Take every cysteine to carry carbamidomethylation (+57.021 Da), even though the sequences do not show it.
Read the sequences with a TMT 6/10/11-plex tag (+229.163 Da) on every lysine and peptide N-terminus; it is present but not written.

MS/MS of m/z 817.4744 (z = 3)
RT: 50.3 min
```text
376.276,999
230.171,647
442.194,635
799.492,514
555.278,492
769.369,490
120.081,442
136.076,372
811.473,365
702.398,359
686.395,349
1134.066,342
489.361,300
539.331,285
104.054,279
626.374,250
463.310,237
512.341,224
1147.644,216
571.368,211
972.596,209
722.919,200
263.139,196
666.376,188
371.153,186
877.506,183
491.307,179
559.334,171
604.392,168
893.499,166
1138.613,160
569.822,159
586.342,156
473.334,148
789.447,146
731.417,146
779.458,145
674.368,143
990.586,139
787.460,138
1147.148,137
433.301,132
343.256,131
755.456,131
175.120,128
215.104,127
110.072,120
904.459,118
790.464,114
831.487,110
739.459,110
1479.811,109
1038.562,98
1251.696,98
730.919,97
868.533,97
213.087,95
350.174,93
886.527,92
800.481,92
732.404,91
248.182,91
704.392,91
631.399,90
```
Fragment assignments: -
Matches: unidentified
Measured neutral mass: 2449.401 Da

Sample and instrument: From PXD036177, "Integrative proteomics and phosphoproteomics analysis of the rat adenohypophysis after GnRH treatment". The sample was prepared from Rattus norvegicus. Sample details: material: adenohypophysis; multiplexed conditions: negative control and GnRH (gonadorelin) treated. Digestion was done with trypsin. The measurements used Q Exactive HF as the mass spectrometer and HCD for fragmentation.